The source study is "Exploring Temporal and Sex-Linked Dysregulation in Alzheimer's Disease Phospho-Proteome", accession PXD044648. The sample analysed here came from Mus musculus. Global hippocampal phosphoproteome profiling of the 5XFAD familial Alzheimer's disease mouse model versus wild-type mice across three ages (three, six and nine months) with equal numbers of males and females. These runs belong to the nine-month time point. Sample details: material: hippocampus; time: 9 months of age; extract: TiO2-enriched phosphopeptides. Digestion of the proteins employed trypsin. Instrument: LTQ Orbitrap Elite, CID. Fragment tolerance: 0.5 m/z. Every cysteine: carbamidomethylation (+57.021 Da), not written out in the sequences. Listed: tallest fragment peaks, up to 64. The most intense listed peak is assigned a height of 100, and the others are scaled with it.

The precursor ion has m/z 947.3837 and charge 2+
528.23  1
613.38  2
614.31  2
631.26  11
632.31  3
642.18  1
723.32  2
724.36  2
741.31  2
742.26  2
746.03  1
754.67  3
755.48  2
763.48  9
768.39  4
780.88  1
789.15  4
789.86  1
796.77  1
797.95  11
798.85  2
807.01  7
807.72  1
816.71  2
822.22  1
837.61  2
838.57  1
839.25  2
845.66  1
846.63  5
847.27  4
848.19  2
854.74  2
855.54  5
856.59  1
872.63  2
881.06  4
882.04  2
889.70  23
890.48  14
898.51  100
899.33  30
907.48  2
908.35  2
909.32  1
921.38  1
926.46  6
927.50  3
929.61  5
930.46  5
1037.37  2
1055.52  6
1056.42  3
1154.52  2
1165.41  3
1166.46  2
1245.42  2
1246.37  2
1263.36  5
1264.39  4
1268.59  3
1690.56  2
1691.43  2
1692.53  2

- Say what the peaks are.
  631.26: y6+ | 768.39: y7+ +H | 926.46: y9+ +AS | 1055.52: y10+ +E | 1268.59: y12+ +NV | 763.48: y14++ +QE | 839.25: b7+ | 1263.36: b11+ | 1690.56: b15+ | 613.38: y6-H2O+ | 797.95: y15-H3PO4++ | 528.23: b5-H3PO4+ | 642.18: b6-H3PO4+ | 723.32: b6-NH3+ | 741.31: b7-H3PO4+ | 1165.41: b11-H3PO4+ | 898.51: precursor-H3PO4++ | 632.31: y6+ isotope | 927.50: y9+ isotope | 1056.42: y10+ isotope | 1166.46: b11-H3PO4+ isotope | 1264.39: b11+ isotope | 1691.43: b15+ isotope

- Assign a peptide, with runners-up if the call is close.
  SNS[Phospho]QENVEASHPSQDGK (good)

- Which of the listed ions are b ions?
  b7, b11 and b15.

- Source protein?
  Amyloid-beta A4 precursor protein-binding family A member 1 (Apba1, B2RUJ5), residues 571 to 587.

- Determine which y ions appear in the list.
  y6, y7, y9, y10, y12 and y14.

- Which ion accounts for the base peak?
  Ion: precursor-H3PO4++. m/z: 898.51. Corresponds to the whole peptide after loss of phosphoric acid.